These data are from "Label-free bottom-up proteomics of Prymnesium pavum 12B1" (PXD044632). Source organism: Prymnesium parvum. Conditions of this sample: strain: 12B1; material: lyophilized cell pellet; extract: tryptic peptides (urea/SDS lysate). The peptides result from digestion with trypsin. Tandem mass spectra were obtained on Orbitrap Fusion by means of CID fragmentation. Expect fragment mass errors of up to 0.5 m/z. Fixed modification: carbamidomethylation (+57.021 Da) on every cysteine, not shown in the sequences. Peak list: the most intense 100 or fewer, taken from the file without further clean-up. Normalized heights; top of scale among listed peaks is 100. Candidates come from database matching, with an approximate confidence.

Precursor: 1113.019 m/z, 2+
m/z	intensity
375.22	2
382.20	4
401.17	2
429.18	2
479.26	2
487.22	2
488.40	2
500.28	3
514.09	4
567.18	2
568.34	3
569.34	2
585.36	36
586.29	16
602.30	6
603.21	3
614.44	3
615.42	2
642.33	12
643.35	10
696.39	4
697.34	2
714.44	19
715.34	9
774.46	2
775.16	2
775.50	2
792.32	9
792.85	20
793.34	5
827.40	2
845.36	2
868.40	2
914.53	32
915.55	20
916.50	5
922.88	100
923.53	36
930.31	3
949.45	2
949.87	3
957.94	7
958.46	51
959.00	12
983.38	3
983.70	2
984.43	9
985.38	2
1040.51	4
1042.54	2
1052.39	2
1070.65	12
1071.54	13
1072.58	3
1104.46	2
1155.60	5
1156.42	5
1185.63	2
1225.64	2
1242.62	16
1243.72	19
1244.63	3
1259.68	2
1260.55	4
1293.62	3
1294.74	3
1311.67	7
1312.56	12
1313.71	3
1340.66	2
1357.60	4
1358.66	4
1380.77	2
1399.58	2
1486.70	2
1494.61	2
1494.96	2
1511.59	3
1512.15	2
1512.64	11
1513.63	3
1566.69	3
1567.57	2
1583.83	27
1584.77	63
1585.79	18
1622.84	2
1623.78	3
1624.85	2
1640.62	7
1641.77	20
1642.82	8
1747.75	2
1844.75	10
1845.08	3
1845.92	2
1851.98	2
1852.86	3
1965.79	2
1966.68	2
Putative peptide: YFAPYPEDGDGVSIEPLNGGK
Assignment confidence: very strong, 99%
Mods: none; Formula: C101H145N23O34; Explained intensity: 48%; Bonds covered: 13 of 20; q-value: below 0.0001; Source protein: EF-hand domain-containing protein (AB1Y20_013672, A0AB34IHZ3); Protein positions: 396-416; Species: Prymnesium parvum; Observed mass: 2224.023 Da; Stretches of unproven order: Y1-F2, P6-E7, G11-V12, P16-L17, N18-K21
Fragment assignments:
375.22	y4+
585.36	y6+
714.44	y7+
827.40	y8+
914.53	y9+
1070.65	y11+
1242.62	y13+
1357.60	y14+
1583.83	y16+
792.85	y16++
922.88	y18++
957.94	y19++
382.20	b3+
479.26	b4+
642.33	b5+
868.40	b7+
983.38	b8+
1040.51	b9+
1155.60	b10+
1311.67	b12+
1511.59	b14+
1640.62	b15+
568.34	y6-NH3+
696.39	y7-H2O+
1225.64	y13-NH3+
1566.69	y16-NH3+
1293.62	b12-H2O+
1622.84	b15-H2O+
614.44	a5+
586.29	y6+ isotope
715.34	y7+ isotope
915.55	y9+ isotope
1358.66	y14+ isotope
1567.57	y16-NH3+ isotope